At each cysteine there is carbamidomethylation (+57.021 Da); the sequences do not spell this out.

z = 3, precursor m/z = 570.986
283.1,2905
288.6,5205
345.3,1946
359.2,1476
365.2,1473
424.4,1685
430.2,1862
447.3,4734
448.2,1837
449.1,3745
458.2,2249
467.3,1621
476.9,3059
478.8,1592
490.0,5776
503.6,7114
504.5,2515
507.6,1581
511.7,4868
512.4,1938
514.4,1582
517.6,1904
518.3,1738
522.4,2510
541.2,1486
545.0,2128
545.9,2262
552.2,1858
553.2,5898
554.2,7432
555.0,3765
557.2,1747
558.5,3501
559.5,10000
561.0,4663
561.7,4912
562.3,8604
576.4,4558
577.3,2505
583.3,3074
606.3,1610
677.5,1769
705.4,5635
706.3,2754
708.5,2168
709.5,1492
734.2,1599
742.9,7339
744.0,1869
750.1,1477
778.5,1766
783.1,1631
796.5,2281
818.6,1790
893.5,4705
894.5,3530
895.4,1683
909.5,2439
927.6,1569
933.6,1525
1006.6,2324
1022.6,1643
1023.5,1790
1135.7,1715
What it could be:
- LLIHSLTDLEPNAFK 99%
Mods: none | Theoretical neutral mass: 1709.9352 Da | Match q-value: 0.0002 | Protein's organism: Ceratopteris richardii | Neutral mass: 1709.936 Da | Order not shown by the fragments: I3-L6, P11-N12, A13-F14
Marked peaks: 288.6 is y5^2+ | 365.2 is y3 | 447.3 is b8^2+ | 458.2 is y12^3+ or y8-18^2+ | 467.3 is y8^2+ | 503.6 is b9^2+ | 576.4 is y5 | 677.5 is b6 | 705.4 is y6 | 706.3 is y6 M+1 | 742.9 is y13^2+ | 778.5 is b7 | 783.1 is b14^2+ | 818.6 is y7 | 893.5 is b8 | 933.6 is y8 | 1006.6 is b9 | 1135.7 is b10

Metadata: The sample derives from Ceratopteris richardii. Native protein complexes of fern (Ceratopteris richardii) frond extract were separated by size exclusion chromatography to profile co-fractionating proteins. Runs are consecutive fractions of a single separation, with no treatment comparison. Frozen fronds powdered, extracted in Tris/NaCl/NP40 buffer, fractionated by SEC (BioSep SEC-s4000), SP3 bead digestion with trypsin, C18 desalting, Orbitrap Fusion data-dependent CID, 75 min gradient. Sample details: run type: fraction series; material: frond extract; extract: native extract, size exclusion chromatography. Cleavage enzyme: trypsin. Source instrument: Orbitrap Fusion. Fragments were measured at unit resolution, so match them within 0.5 m/z.